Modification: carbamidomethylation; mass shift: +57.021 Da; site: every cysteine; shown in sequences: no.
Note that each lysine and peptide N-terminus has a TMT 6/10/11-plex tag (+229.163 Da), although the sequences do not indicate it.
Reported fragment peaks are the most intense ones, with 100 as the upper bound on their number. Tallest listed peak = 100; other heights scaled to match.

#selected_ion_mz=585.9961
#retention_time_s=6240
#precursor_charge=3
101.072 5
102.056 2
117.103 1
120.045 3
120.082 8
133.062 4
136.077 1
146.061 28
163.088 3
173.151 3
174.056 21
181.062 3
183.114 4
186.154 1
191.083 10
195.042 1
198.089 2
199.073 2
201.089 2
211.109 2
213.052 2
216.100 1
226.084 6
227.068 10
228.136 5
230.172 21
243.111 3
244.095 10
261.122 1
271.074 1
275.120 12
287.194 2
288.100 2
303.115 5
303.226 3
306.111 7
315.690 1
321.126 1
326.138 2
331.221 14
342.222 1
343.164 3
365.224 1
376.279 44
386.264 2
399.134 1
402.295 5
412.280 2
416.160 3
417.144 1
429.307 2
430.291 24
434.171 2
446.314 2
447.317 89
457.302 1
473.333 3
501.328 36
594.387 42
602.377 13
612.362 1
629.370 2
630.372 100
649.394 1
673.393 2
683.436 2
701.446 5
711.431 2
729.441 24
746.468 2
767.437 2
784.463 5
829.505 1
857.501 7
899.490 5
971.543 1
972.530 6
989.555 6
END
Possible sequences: {"TVAEVQDW(kyn)FAK": 0.90}
PTMs: oxidation to kynurenine on W8
Calculated mass: 1754.9609 Da
Matched peaks:
mz,ion
376.279,y1
447.317,y2
594.387,y3
784.463,y4
899.490,y5
331.221,b1
430.291,b2
501.328,b3
630.372,b4
729.441,b5
857.501,b6
972.530,b7
429.307,y2-H2O
767.437,y4-NH3
412.280,b2-H2O
612.362,b4-H2O
711.431,b5-H2O
303.226,a1
402.295,a2
473.333,a3
602.377,a4
701.446,a5
829.505,a6
201.089,int(AE)
216.100,int(QD-CO)
228.136,int(VQ)
244.095,int(QD)
306.111,int(DW(kyn))
343.164,int(VQD)
434.171,int(QDW(kyn))
101.072,Imm-Q
102.056,Imm-E
120.082,Imm-F
230.172,intact tag

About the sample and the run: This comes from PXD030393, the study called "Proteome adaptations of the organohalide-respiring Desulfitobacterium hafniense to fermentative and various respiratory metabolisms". Sample: Desulfitobacterium hafniense DCB-2. Sample details: strain: DCB-2; material: cells; extract: OFF-Gel peptide fraction; fraction: 01. The digest was prepared with trypsin. These are HCD spectra acquired on Orbitrap Fusion Lumos.